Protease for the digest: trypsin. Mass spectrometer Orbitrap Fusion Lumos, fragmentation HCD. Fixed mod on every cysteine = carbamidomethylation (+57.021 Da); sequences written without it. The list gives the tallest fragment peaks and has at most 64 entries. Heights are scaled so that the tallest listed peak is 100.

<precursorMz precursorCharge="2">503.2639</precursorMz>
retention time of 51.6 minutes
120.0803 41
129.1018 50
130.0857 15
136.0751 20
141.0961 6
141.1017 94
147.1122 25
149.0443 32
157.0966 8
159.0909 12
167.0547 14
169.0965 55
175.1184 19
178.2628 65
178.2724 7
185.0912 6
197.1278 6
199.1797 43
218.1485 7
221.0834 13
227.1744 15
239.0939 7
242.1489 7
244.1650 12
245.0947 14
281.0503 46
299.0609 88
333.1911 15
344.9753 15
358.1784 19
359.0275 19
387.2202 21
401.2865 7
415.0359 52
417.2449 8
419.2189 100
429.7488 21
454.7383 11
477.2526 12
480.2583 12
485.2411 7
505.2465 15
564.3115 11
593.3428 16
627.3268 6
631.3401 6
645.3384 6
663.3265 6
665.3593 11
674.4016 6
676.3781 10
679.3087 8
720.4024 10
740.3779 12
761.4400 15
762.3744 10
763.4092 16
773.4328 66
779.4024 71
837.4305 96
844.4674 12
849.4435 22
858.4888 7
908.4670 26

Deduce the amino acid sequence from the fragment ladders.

The neutral mass calculated from the precursor m/z 503.2639 and charge 2+ is 1004.513 Da.

y ladder (C-terminus first), start = water + proton (19.018):
y1 147.1122: +128.0944 = K
y2 333.1911: +186.0789 = W
y3 480.2583: +147.0672 = F
y4 593.3428: +113.0845 = L/I
y5 740.3779: +147.0351 = M(+15.99)
y6 837.4305: +97.0526 = P
y7 908.4670: +71.0365 = A
Remainder from the last y ion to MH+: 97.05 = P

Match: PAPM[Oxidation]IFWK, calculated mass 1004.515 Da. Telling L from I takes more than these masses.

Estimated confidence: secure
What each peak is: 419.2189 [y6²⁺]; 837.4305 [y6]; 141.1017 [a2]; 773.4328 [y6-CH4SO]; 169.0965 [b2]; 129.1018 [y1-H2O]; 120.0803 [imm. F]; 908.4670 [y7]; 147.1122 [y1]; 387.2202 [y6-CH4SO²⁺]; 358.1784 [internal-PM[Oxidation]I]; 593.3428 [y4]; 333.1911 [y2]; 130.0857 [y1-NH3]; 505.2465 [internal-PM[Oxidation]IF]; 844.4674 [y7-CH4SO]; 740.3779 [y5]; 480.2583 [y3]; 159.0909 [imm. W]; 454.7383 [y7²⁺]; 676.3781 [y5-CH4SO]